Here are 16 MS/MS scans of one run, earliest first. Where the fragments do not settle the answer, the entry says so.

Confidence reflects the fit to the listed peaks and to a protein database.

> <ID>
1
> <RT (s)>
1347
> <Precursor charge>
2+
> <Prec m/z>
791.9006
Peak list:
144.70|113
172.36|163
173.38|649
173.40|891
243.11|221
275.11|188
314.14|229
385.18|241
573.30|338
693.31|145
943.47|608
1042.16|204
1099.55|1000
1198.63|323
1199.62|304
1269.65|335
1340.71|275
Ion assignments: 573.30 (y_5), 943.47 (y_9), 1099.55 (y_11 +GV), 1198.63 (y_12 +V), 1269.65 (y_13 +A), 1340.71 (y_14 +A), 243.11 (b_2 +NQ), 314.14 (b_3 +A), 385.18 (b_4 +A)
Leading candidate: NQAAVGVGQGQPSRVD
Confidence in the match: probable
PTMs: none
Mass error: +0.5 ppm
Explained intensity: 57%
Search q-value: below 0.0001
Protein: Bifunctional purine biosynthesis protein PurH (purH, A0A0D8FSY9)
Precursor neutral mass: 1581.787 Da
Residues whose order the peaks leave open: N1-Q2, G6-V7, G8-Q11, P12-D16

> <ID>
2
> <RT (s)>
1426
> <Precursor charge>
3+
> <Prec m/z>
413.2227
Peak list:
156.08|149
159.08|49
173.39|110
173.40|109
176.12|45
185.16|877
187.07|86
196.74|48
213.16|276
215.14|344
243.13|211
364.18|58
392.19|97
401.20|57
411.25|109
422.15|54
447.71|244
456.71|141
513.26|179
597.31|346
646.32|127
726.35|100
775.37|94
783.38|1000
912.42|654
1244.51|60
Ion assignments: 156.08 (y_1 +H), 411.25 (y_3 +VR), 597.31 (y_5 +GQ(+0.98)), 726.35 (y_6 +E), 783.38 (y_7 +G), 392.19 (y_7++), 912.42 (y_8 +E), 456.71 (y_8++), 513.26 (y_9++ +I), 213.16 (b_2 +IV), 447.71 (y_8-H2O++), 185.16 (a_2), 159.08 (internal-EG-CO), 187.07 (internal-EG), 215.14 (internal-IE-CO), 243.13 (internal-IE)
Leading candidate: IVIEGEGQ(+0.98)VRH
Confidence in the match: probable
PTMs: deamidation on Q8
Mass error: +0.0 ppm
Explained intensity: 86%
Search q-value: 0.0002
Protein: Gamma-glutamyl phosphate reductase (proA, A0A0D8FY30)
Precursor neutral mass: 1236.646 Da
Residues whose order the peaks leave open: I1-V2, G7-Q8, V9-R10

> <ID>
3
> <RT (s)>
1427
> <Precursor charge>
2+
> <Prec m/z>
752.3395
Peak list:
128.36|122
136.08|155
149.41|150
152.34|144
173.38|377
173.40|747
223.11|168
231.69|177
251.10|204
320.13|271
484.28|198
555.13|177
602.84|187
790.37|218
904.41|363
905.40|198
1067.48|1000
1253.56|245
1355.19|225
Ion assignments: 790.37 (y_7), 904.41 (y_8 +N), 1067.48 (y_9 +Y), 251.10 (b_2 +YS), 320.13 (b_3-H2O), 223.11 (a_2), 136.08 (immonium Y)
Leading candidate: YSSVYNDEQGVSR
Confidence in the match: probable
PTMs: none
Mass error: +0.5 ppm
Explained intensity: 45%
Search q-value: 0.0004
Protein: Aminopeptidase (pepN, A0A0D8FXE1)
Precursor neutral mass: 1502.664 Da
Residues whose order the peaks leave open: Y1-S2, S3-V4, D7-R13

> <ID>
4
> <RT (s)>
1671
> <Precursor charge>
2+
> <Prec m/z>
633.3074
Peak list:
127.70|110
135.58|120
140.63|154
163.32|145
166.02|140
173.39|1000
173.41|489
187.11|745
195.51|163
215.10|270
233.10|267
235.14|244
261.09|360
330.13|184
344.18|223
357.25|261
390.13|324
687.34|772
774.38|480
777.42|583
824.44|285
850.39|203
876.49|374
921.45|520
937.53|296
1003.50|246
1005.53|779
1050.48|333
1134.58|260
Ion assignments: 357.25 (y_3 +PIK), 777.42 (y_6 +YQE), 876.49 (y_7 +V), 1005.53 (y_8 +E), 1134.58 (y_9 +Q(+0.98)), 261.09 (b_2 +MQ(+0.98)), 390.13 (b_3 +E), 233.10 (a_2)
Leading candidate: MQ(+0.98)EVYQEPIK
Confidence in the match: confident
PTMs: deamidation on Q2
Mass error: -0.5 ppm
Explained intensity: 31%
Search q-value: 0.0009
Protein: Putative oxidoreductase (FEAC_05060, A0A0D8FWX2)
Precursor neutral mass: 1264.600 Da
Residues whose order the peaks leave open: Y5-E7, P8-K10

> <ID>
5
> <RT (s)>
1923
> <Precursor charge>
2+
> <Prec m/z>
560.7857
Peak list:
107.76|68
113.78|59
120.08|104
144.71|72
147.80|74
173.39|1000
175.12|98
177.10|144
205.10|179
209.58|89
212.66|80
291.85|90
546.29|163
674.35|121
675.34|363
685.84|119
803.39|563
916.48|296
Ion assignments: 175.12 (y_1 +R), 546.29 (y_4 +EIE), 674.35 (y_5 +Q), 803.39 (y_6 +Q(+0.98)), 916.48 (y_7 +I), 205.10 (b_2 +GF), 177.10 (a_2), 120.08 (immonium F)
Leading candidate: GFIQ(+0.98)QEIER
Confidence in the match: likely
Alternatives: GFIQQ(+0.98)EIER (unlikely)
Protein: Methylmalonyl-CoA mutase (scpA1, A0A0D8FXW3)
Precursor neutral mass: 1119.557 Da

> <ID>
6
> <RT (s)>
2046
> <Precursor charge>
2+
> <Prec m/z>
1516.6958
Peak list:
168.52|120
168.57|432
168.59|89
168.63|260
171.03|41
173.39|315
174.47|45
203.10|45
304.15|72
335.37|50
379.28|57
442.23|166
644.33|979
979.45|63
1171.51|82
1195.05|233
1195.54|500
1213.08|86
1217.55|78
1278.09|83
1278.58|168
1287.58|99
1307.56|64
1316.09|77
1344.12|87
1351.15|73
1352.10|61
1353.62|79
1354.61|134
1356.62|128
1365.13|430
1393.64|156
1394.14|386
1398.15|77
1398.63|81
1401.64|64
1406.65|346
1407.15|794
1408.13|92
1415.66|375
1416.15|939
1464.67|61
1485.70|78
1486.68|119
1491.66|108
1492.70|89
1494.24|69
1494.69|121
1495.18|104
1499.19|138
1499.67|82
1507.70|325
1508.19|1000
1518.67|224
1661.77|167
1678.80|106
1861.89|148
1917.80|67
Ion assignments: 203.10 (y_2 +PS), 304.15 (y_3 +T), 644.33 (y_7), 979.45 (y_10 +YGD), 1217.55 (y_12 +TH), 1354.61 (y_13 +H), 1491.66 (y_14 +H), 1661.77 (y_16 +GL), 1861.89 (y_18 +SL), 1213.08 (y_23++), 1278.58 (y_24++ +M), 1393.64 (y_26++ +TE), 1171.51 (b_10), 1678.80 (b_15), 1195.05 (b_21++), 1365.13 (b_25++), 1415.66 (b_26++ +T), 442.23 (y_5-H2O), 1353.62 (b_12-H2O), 1278.09 (b_23-H2O++), 1356.62 (b_25-NH3++), 1406.65 (b_26-H2O++), 1407.15 (b_26-NH3++), 1507.70 (parent-H2O++), 1508.19 (parent-NH3++), 1195.54 (b_21++ 13C), 1394.14 (y_26++ 13C), 1416.15 (b_26++ 13C)
Leading candidate: FVTEMNSYAQSLGLHHTHYGDPSGVTPS
Confidence in the match: probable
PTMs: none
Mass error: +0.0 ppm
Explained intensity: 71%
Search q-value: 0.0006
Protein: D-alanyl-D-alanine carboxypeptidase (FEAC_08450, A0A0D8FWD0)
Precursor neutral mass: 3031.377 Da
Residues whose order the peaks leave open: F1-V2, T3-E4, N6-Q10, S11-L12, G13-L14, T17-H18, Y19-D21, P22-V25, P27-S28

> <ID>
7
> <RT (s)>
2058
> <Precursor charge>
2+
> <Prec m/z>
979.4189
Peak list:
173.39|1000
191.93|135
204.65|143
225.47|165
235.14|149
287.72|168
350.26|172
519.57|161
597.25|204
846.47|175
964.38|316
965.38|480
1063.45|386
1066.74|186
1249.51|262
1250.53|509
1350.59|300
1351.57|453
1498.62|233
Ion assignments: 965.38 (y_9), 1250.53 (y_11 +WV), 1351.57 (y_12 +T), 1498.62 (y_13 +F)
Leading candidate: TQTEFTWVDTDQ(+0.98)DADGK
Confidence in the match: unlikely
Alternatives: TQ(+0.98)TEFTWVDTDQDADGK (unlikely)
Precursor neutral mass: 1956.823 Da

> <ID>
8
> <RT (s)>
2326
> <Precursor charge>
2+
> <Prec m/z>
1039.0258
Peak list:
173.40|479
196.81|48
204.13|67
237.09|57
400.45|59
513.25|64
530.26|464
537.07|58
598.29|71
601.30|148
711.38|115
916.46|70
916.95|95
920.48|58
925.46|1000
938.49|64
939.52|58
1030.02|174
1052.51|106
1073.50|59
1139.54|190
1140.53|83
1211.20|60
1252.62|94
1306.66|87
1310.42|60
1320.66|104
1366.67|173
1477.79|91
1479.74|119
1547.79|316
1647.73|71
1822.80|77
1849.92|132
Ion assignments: 204.13 (y_2 +GK), 530.26 (y_6), 601.30 (y_7 +A), 1052.51 (y_12), 1139.54 (y_13 +S), 1252.62 (y_14 +I), 1366.67 (y_15 +N), 1479.74 (y_16 +L), 1849.92 (y_19 +PSW), 925.46 (y_19++), 598.29 (b_5), 711.38 (b_6 +L), 938.49 (b_8 +NI), 1306.66 (b_12), 1547.79 (b_15 +GLA), 916.46 (y_19-H2O++), 916.95 (y_19-NH3++), 1030.02 (parent-H2O++)
Leading candidate: NLPSWLNISSGHGLAPGGN(+0.98)GK
Confidence in the match: probable
PTMs: deamidation on N19
Mass error: -0.9 ppm
Explained intensity: 70%
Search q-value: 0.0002
Protein: Ycf48-like protein (hcf1364, A0A0D8FQT2)
Precursor neutral mass: 2076.037 Da
Residues whose order the peaks leave open: N1-L2, P3-W5, S10-H12, G13-L14, P16-N19, G20-K21

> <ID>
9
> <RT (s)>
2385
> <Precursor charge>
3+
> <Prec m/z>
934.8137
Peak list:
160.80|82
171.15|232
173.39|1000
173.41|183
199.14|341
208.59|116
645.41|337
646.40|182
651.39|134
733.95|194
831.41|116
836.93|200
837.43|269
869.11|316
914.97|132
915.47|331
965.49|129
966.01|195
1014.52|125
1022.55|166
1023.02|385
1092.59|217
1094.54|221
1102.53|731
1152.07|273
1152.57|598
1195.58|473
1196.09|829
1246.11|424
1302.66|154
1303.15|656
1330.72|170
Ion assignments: 645.41 (y_5), 1092.59 (y_9), 836.93 (y_15++), 914.97 (y_17++ +GV), 965.49 (y_18++ +T), 1102.53 (y_20++ +C(+57.02)N), 1152.07 (y_21++ +V), 1195.58 (y_22++ +S), 1246.11 (y_23++ +T), 1302.66 (y_24++ +L), 199.14 (b_2 +VV), 171.15 (a_2), 837.43 (y_15++ 13C), 1152.57 (y_21++ 13C), 1196.09 (y_22++ 13C)
Leading candidate: VVLTSVC(+57.02)NTGVGADVTHAGTW(+31.99)PIFLR
Confidence in the match: unlikely
Precursor neutral mass: 2801.419 Da

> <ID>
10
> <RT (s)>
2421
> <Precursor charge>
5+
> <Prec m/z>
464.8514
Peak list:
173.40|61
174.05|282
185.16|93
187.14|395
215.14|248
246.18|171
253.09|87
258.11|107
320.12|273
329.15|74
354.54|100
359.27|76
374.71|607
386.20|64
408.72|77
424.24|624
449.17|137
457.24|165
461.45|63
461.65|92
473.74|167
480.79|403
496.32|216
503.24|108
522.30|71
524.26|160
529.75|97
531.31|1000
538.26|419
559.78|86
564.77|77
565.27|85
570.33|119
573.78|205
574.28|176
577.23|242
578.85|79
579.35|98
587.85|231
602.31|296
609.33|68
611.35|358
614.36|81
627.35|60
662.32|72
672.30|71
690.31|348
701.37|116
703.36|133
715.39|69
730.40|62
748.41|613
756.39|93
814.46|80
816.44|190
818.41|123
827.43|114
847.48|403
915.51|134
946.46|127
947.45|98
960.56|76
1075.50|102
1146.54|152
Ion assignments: 246.18 (y_2 +VK), 359.27 (y_3 +L), 496.32 (y_4 +H), 611.35 (y_5 +D), 748.41 (y_6 +H), 374.71 (y_6++), 847.48 (y_7 +V), 424.24 (y_7++), 960.56 (y_8 +L), 480.79 (y_8++), 531.31 (y_9++ +T), 354.54 (y_9+++), 587.85 (y_10++ +L), 320.12 (b_2 +TW(+31.99)), 449.17 (b_3 +E), 577.23 (b_4 +Q), 690.31 (b_5 +L), 818.41 (b_6 +K), 946.46 (b_7 +Q), 473.74 (b_7++), 1075.50 (b_8 +E), 538.26 (b_8++), 1146.54 (b_9 +A), 573.78 (b_9++), 730.40 (y_6-H2O), 522.30 (y_9-H2O++), 578.85 (y_10-H2O++), 614.36 (y_11-H2O++), 672.30 (b_5-H2O), 529.75 (b_8-NH3++), 564.77 (b_9-H2O++), 662.32 (a_5), 461.45 (parent-NH3^5), 187.14 (internal-LT-CO), 215.14 (internal-LT), 253.09 (internal-HD), 258.11 (internal-EQ), 329.15 (internal-QEA), 386.20 (internal-KQE), 457.24 (internal-KQEA), 503.24 (internal-HDHL), 461.65 (parent-NH3^5 13C), 565.27 (b_9-H2O++ 13C), 579.35 (y_10-H2O++ 13C)
Leading candidate: TW(+31.99)EQLKQEALTLVHDHLVK
Confidence in the match: probable
PTMs: dioxidation on W2
Mass error: -0.7 ppm
Explained intensity: 79%
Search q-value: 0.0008
Protein: Putative ABC transporter-binding protein (FEAC_27220, A0A0D8FQH5)
Precursor neutral mass: 2319.221 Da
Residues whose order the peaks leave open: T1-W2, V18-K19

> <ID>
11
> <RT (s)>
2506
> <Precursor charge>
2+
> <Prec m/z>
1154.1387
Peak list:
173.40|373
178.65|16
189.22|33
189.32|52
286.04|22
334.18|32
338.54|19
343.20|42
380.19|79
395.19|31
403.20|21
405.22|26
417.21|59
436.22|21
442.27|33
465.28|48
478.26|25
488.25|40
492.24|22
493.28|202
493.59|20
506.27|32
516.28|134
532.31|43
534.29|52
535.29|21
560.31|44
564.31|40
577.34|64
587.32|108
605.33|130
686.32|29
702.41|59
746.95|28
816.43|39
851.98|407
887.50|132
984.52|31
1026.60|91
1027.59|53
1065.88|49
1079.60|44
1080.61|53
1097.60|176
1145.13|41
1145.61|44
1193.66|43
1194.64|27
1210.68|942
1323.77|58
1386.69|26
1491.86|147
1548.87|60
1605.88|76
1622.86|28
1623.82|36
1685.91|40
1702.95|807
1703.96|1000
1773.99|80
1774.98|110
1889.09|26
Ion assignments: 532.31 (y_5), 702.41 (y_7 +GL), 1026.60 (y_10 +PNL), 1210.68 (y_12 +PS), 1323.77 (y_13 +I), 1491.86 (y_15 +PA), 1548.87 (y_16 +G), 1702.95 (y_18 +PG), 851.98 (y_18++), 1773.99 (y_19 +A), 887.50 (y_19++), 334.18 (b_3 +YVA), 534.29 (b_5 +SL), 605.33 (b_6 +A), 816.43 (b_9 +PGG), 984.52 (b_11 +PA), 1097.60 (b_12 +I), 1194.64 (b_13 +P), 1605.88 (b_17), 1193.66 (y_12-NH3), 1685.91 (y_18-NH3), 403.20 (b_4-H2O), 516.28 (b_5-H2O), 587.32 (b_6-H2O), 1079.60 (b_12-H2O), 577.34 (a_6), 1145.13 (parent-H2O++), 343.20 (internal-ASLA), 380.19 (internal-PGGPA), 493.28 (internal-PGGPAI), 1703.96 (y_18 13C), 1774.98 (y_19 13C)
Leading candidate: YVASLAPGGPAIPSPNLGLANLSK
Confidence in the match: probable
PTMs: none
Mass error: -0.3 ppm
Explained intensity: 80%
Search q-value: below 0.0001
Protein: Menaquinol-cytochrome c reductase cytochrome c subunit (qcrC, A0A0D8FWD7)
Precursor neutral mass: 2306.263 Da
Residues whose order the peaks leave open: Y1-A3, S4-L5, P7-G8, P10-A11, P15-L17, G18-L19, A20-K24

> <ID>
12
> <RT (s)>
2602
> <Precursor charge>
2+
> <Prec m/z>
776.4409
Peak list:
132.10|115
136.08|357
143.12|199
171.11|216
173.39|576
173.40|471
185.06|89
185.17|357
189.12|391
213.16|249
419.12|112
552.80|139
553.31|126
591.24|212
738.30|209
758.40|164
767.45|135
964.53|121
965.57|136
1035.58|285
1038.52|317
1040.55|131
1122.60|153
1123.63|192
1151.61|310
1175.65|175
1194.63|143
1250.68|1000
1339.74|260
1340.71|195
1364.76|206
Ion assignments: 132.10 (y_1 +L), 189.12 (y_2 +G), 1339.74 (y_14), 213.16 (b_2 +VL), 964.53 (b_9), 1035.58 (b_10 +A), 1122.60 (b_11 +S), 1250.68 (b_13 +AG), 171.11 (y_2-H2O), 552.80 (b_11-H2O++), 1175.65 (b_12-H2O), 185.17 (a_2), 767.45 (parent-H2O++)
Leading candidate: VLSSLLVHDASAGLGL
Confidence in the match: probable
PTMs: none
Mass error: +0.3 ppm
Explained intensity: 46%
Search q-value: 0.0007
Protein: Uncharacterized protein (FEAC_28420, A0A0D8FT56)
Precursor neutral mass: 1550.867 Da
Residues whose order the peaks leave open: V1-L2, S3-D9, A12-G13

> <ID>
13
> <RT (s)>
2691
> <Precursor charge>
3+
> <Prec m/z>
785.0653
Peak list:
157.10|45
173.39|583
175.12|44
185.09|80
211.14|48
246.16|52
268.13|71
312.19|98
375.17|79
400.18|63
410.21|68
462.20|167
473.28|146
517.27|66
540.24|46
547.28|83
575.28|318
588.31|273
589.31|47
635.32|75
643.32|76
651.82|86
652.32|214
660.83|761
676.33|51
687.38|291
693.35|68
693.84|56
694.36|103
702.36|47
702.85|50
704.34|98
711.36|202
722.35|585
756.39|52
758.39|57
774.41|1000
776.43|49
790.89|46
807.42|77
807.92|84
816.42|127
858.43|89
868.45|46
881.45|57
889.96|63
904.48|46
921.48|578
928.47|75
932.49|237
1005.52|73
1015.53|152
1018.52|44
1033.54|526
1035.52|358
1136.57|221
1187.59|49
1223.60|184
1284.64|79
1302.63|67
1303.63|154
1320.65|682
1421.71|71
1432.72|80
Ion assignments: 175.12 (y_1 +R), 246.16 (y_2 +A), 473.28 (y_4 +NL), 588.31 (y_5 +D), 687.38 (y_6 +V), 774.41 (y_7 +S), 921.48 (y_8 +F), 1035.52 (y_9 +N), 1136.57 (y_10 +T), 1223.60 (y_11 +S), 1320.65 (y_12 +P), 660.83 (y_12++), 1421.71 (y_13 +T), 711.36 (y_13++), 816.42 (y_15++ +PL), 889.96 (y_16++ +F), 185.09 (b_2 +SP), 462.20 (b_4 +NY), 575.28 (b_5 +I), 722.35 (b_6 +F), 932.49 (b_8 +PL), 1033.54 (b_9 +T), 1432.72 (b_13), 1303.63 (y_12-NH3), 651.82 (y_12-H2O++), 652.32 (y_12-NH3++), 702.36 (y_13-H2O++), 807.42 (y_15-H2O++), 881.45 (y_16-NH3++), 704.34 (b_6-H2O), 1015.53 (b_9-H2O), 157.10 (a_2), 694.36 (a_6), 211.14 (internal-PL), 312.19 (internal-PLT), 375.17 (internal-PNY), 400.18 (internal-PSTN), 635.32 (internal-PNYIF), 702.85 (y_13-H2O++ 13C), 807.92 (y_15-H2O++ 13C)
Leading candidate: SPNYIFPLTPSTNFSVDNLAR
Confidence in the match: confident
PTMs: none
Mass error: -0.4 ppm
Explained intensity: 81%
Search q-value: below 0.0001
Protein: Periplasmic oligopeptide-binding protein (oppA, A0A0D8FXN5)
Precursor neutral mass: 2352.174 Da
Residues whose order the peaks leave open: S1-P2, N3-Y4, P7-L8, N18-L19

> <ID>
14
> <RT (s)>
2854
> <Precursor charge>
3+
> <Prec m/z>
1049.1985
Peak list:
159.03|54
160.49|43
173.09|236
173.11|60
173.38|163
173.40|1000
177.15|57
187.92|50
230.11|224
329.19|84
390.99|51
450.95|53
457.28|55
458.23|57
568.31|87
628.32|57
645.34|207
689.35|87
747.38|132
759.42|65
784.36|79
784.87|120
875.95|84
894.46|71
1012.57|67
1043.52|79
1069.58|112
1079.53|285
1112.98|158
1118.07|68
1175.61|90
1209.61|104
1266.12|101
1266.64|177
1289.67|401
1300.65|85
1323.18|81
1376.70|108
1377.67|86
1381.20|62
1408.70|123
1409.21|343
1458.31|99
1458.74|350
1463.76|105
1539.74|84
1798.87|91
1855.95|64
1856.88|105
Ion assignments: 329.19 (y_3 +GPR), 458.23 (y_4 +E), 747.38 (y_7 +FAA), 894.46 (y_8 +F), 1079.53 (y_10 +GQ), 1289.67 (y_12 +PL), 645.34 (y_12++), 1376.70 (y_13 +S), 1209.61 (y_22++), 1266.12 (y_23++ +L), 230.11 (b_2 +TQ), 1069.58 (b_9), 1855.95 (b_17), 1408.70 (b_26++), 875.95 (b_16-H2O++), 1409.21 (b_26++ 13C)
Leading candidate: TQVGDILWRPTDEGLSSPLGQFFAAEGPR selected as M+1
Confidence in the match: probable
PTMs: none
Explained intensity: 38%
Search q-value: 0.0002
Protein: Acetyl-coenzyme A synthetase (acsA3, A0A0D8FSF9)
Precursor neutral mass: 3144.574 Da (M+1 peak)
Residues whose order the peaks leave open: T1-Q2, V3-I6, W8-R9, P10-S16, P18-L19, G20-Q21, F23-A25, G27-R29

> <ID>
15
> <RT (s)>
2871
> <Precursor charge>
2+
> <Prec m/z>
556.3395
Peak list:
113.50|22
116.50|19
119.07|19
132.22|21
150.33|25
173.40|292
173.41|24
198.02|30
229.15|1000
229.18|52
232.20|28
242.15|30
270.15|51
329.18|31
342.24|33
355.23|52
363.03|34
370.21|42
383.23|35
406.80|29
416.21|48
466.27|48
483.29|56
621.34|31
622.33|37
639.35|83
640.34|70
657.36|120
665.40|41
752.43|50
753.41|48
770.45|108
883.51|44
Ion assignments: 229.15 (y_2 +PL), 342.24 (y_3 +L), 657.36 (b_6), 770.45 (b_7 +L), 270.15 (b_3-H2O), 383.23 (b_4-H2O), 639.35 (b_6-H2O), 640.34 (b_6-NH3), 752.43 (b_7-H2O), 753.41 (b_7-NH3), 242.15 (internal-IQ), 329.18 (internal-SIQ), 355.23 (internal-QLL), 370.21 (internal-IQQ), 416.21 (internal-SSIQ), 483.29 (internal-IQQL)
Leading candidate: ISSIQQLLPL
Confidence in the match: likely
Precursor neutral mass: 1110.664 Da

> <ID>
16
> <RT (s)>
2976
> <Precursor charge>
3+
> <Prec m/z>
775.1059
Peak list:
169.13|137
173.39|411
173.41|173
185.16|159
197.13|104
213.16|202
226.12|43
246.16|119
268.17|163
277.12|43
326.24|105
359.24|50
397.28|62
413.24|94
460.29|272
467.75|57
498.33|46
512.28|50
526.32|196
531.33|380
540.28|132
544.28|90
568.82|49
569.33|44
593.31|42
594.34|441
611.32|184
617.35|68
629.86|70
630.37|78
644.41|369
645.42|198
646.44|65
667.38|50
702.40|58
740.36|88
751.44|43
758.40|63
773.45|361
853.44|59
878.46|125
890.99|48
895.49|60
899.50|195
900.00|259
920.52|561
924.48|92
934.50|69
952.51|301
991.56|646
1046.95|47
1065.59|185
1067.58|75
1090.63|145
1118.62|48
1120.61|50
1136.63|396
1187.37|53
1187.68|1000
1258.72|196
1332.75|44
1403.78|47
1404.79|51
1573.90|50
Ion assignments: 246.16 (y_2 +AR), 359.24 (y_3 +L), 460.29 (y_4 +T), 531.33 (y_5 +A), 644.41 (y_6 +L), 773.45 (y_7 +E), 920.52 (y_8 +F), 991.56 (y_9 +A), 1090.63 (y_10 +V), 1187.68 (y_11 +P), 594.34 (y_11++), 1258.72 (y_12 +A), 629.86 (y_12++), 899.50 (y_18++), 213.16 (b_2 +VI), 326.24 (b_3 +L), 397.28 (b_4 +A), 526.32 (b_5 +E), 751.44 (b_7 +PQ), 895.49 (b_9 +GS), 952.51 (b_10 +G), 1065.59 (b_11 +I), 1136.63 (b_12 +A), 1332.75 (b_14 +PV), 1403.78 (b_15 +A), 890.99 (y_18-NH3++), 878.46 (b_9-NH3), 934.50 (b_10-H2O), 1118.62 (b_12-H2O), 185.16 (a_2), 498.33 (a_5), 169.13 (internal-PV-CO), 197.13 (internal-PV), 226.12 (internal-PQ), 268.17 (internal-APV), 277.12 (internal-FE), 540.28 (internal-PQGSGI), 544.28 (internal-PVAFE), 630.37 (y_12++ 13C), 900.00 (y_18++ 13C), 1404.79 (b_15 13C)
Leading candidate: VILAEPQGSGIAPVAFELATLAR
Confidence in the match: confident
PTMs: none
Mass error: +0.5 ppm
Explained intensity: 79%
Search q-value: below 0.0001
Protein: Electron transfer flavoprotein subunit alpha (etfA, A0A0D8FSW0)
Precursor neutral mass: 2322.296 Da
Residues whose order the peaks leave open: V1-I2, P6-Q7, G8-S9, A22-R23

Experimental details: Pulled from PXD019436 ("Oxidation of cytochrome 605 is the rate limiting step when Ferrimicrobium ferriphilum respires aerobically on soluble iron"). Sample species: Ferrimicrobium acidiphilum DSM 19497. Conditions of this sample: run type: fraction series; strain: DSM 19497; material: cells; fraction: basic reverse phase fraction 03. Digestion protease: trypsin. Acquired on Orbitrap Fusion with HCD.